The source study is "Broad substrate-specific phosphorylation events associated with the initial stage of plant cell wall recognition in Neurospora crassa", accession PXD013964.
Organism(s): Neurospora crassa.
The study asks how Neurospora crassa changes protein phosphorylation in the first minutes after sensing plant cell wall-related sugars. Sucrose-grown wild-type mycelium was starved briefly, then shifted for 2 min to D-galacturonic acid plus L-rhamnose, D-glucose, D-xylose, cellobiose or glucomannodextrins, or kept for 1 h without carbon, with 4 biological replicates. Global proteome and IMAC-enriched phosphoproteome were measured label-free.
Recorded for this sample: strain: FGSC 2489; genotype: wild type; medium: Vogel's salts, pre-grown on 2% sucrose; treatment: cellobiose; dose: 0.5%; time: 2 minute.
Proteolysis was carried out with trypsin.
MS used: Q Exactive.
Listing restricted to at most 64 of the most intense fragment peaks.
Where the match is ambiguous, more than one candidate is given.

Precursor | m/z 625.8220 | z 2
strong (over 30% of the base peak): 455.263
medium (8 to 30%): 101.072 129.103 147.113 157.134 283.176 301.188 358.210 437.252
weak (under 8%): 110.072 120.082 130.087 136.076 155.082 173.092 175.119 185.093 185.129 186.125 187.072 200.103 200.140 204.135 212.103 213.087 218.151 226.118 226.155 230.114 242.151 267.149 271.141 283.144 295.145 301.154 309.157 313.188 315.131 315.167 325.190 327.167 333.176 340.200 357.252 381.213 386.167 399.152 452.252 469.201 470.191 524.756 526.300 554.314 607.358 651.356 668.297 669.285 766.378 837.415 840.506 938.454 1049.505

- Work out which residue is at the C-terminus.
  Lysine, i.e. K.

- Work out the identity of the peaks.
  147.113 is y1 +K, 218.151 is y2 +A, 381.213 is y3 +Y, 452.252 is y4 +A, 651.356 is y6 +AQ, 766.378 is y7 +D, 837.415 is y8 +A, 938.454 is y9 +T, 185.129 is b2 +AI, 313.188 is b3 +Q, 129.103 is y1-H2O, 130.087 is y1-NH3, 200.140 is y2-H2O, 1049.505 is y10-NH3, 524.756 is y10-H2O^2+, 157.134 is a2, 271.141 is int AQA, 301.154 is int QTA, 315.131 is int DAQ, 386.167 is int ADAQ, 101.072 is immonium Q, 136.076 is immonium Y

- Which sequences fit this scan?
  AIQTADAQAYAK, 99%

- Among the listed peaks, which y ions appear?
  y1, y2, y3, y4, y6, y7, y8 and y9.

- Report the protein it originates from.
  RAB GTPase Ypt5 (NCU00895, Q7SFD7), residues 146 to 157.